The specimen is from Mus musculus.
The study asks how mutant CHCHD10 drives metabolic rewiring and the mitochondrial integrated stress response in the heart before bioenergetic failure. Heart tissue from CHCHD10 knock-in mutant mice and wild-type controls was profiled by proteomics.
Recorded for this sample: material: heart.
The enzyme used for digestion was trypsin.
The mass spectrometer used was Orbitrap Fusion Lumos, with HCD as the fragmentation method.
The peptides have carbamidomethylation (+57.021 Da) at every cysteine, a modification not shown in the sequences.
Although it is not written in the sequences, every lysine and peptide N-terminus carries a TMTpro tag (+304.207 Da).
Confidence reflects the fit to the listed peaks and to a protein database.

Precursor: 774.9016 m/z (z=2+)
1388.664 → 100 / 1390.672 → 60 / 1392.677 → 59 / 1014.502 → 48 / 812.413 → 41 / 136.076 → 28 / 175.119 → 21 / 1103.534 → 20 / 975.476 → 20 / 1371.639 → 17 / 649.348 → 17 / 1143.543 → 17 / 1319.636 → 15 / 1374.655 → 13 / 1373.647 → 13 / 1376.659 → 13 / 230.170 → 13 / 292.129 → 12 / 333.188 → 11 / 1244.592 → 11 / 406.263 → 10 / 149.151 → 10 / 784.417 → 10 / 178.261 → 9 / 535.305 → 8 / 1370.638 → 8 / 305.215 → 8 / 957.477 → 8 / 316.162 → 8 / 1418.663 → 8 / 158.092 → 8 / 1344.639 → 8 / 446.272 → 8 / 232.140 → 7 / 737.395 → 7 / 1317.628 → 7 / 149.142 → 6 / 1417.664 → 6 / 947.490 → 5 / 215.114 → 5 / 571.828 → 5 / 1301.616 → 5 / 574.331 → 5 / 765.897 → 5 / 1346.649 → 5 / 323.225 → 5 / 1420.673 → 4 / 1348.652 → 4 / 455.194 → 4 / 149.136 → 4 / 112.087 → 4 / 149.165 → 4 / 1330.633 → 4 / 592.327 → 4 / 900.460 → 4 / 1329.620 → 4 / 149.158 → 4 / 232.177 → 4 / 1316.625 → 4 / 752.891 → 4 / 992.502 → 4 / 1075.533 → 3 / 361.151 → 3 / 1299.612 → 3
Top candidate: TEGGYYQITGR
Assignment confidence: 99%
PTMs: only the fixed ones
Chemical formula: C62[13C]7H106N16[15N]2O22
Monoisotopic mass: 1547.7905 Da
Intensity explained: 42%
Backbone bonds with an ion: 10 of 10
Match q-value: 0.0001
Source protein: Acetyl-coenzyme A synthetase 2-like, mitochondrial (Acss1, Q99NB1)
Protein positions: 531-541
Precursor neutral mass: 1547.789 Da
Peak labels: R-17 immonium = 112.087, Y immonium = 136.076, y(1)-17 = 158.092, y(1) = 175.119, y(2)-17 = 215.114, y(2) = 232.140, cleaved tag = 305.215, y(3)-17 = 316.162, y(3) = 333.188, b(1) = 406.263, y(4) = 446.272, internal YYQ = 455.194, b(2) = 535.305, y(5) = 574.331, b(3) = 592.327, b(4) = 649.348, y(6) = 737.395, parent-18^2+ = 765.897, a(5) = 784.417, b(5) = 812.413, y(7) = 900.460, y(8) = 957.477, b(6) = 975.476, y(9) = 1014.502, a(7) = 1075.533, b(7) = 1103.534, y(10) = 1143.543